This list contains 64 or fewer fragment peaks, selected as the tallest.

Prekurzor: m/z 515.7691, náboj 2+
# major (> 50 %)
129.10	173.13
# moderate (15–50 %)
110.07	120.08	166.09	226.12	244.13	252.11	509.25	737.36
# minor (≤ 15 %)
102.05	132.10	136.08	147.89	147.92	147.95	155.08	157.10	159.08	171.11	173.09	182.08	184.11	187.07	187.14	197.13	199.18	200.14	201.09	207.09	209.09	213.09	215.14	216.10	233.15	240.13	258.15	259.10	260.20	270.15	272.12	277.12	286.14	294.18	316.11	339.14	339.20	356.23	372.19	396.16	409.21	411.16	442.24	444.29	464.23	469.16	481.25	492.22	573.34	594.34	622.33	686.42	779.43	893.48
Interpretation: HNSGLLDKF 99%
Chemical formula: C46H71N13O14; Theoretical neutral mass: 1029.5243 Da
Marked peaks: 166.09 is y1; 294.18 is y2; 409.21 is y3; 779.43 is y7; 893.48 is y8; 252.11 is b2; 339.14 is b3; 396.16 is b4; 509.25 is b5; 622.33 is b6; 737.36 is b7; 492.22 is b5-17; 481.25 is a5; 594.34 is a6; 240.13 is SGL-18 internal; 258.15 is SGL internal; 259.10 is NSG internal; 372.19 is NSGL internal; 110.07 is imm. H; 120.08 is imm. F

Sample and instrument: Origin (species): Caenorhabditis elegans. Recorded for this sample: strain: syp-4::ha(ie29); gfp::cosa-1(meIs8); genotype: HA-tagged SYP-4, GFP-tagged COSA-1; material: meiotic nuclei from germline; time: young adult (48 hours after L1); medium: peptone-enriched nematode growth medium with E. coli OP50; treatment: bait: anti-HA antibody (SYP-4::HA); extract: anti-HA immunoprecipitation, in-gel digestion. The peptides result from digestion with chymotrypsin.